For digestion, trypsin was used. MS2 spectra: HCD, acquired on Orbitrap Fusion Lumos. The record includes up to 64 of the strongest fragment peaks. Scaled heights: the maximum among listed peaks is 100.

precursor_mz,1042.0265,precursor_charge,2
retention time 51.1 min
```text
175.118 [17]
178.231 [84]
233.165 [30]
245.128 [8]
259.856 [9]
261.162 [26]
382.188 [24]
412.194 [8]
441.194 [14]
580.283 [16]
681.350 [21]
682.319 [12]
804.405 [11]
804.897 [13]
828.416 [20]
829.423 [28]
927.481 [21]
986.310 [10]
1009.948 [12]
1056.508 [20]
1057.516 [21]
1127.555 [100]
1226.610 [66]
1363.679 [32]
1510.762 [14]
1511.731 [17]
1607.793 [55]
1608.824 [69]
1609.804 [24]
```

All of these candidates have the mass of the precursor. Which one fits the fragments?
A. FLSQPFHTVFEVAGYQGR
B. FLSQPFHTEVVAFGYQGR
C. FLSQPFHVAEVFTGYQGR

C
How many b and y ions match? 8 for A, 8 for B and 12 for C.

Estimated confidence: 99%
Peaks accounted for: 175.118 = y1, 233.165 = a2, 245.128 = internal PF, 261.162 = b2, 382.188 = internal PFH, 580.283 = y5, 804.405 = y14(2+), 828.416 = y7, 927.481 = y8, 1056.508 = y9, 1057.516 = y9+i, 1127.555 = y10, 1226.610 = y11, 1363.679 = y12, 1510.762 = y13, 1607.793 = y14